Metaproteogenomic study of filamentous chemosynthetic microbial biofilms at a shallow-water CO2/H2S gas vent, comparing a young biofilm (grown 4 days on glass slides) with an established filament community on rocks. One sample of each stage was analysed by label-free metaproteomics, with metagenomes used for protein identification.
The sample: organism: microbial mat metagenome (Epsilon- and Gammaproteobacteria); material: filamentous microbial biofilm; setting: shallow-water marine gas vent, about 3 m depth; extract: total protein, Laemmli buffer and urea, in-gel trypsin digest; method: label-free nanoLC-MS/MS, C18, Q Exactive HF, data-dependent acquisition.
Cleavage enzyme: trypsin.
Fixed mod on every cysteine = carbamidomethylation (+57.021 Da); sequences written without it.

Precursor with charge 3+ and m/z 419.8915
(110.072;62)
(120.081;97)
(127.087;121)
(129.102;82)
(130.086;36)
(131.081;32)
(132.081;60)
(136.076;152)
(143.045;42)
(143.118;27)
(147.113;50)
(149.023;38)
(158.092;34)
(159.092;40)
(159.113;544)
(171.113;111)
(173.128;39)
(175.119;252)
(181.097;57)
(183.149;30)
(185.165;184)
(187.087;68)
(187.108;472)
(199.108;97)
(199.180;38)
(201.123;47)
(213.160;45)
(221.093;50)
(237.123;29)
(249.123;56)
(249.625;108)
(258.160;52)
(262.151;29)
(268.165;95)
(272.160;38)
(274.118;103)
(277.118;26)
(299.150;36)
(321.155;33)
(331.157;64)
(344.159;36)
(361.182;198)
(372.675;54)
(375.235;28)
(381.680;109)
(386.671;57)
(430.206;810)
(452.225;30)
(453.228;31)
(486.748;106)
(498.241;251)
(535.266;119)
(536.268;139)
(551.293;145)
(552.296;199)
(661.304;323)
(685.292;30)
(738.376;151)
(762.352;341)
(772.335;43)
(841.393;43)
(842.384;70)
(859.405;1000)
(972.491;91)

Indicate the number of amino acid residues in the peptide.
11 residues in total.

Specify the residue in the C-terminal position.
Arginine, symbol R.

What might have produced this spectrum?
VSVLPTYHGER - 0.99

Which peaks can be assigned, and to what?
110.072 imm. H
136.076 imm. Y
158.092 y1-17
159.113 a2
171.113 PT-28 internal
175.119 y1
181.097 y3^2+
185.165 VL-28 internal
187.108 b2
199.108 PT internal
213.160 VL internal
249.625 y4^2+
268.165 b3-18
331.157 y5^2+
344.159 y3-17
361.182 y3
372.675 y6-18^2+
381.680 y6^2+
430.206 y7^2+
486.748 y8^2+
498.241 y4
661.304 y5
685.292 PTYHGE internal
762.352 y6
841.393 y7-18
842.384 y7-17
859.405 y7
972.491 y8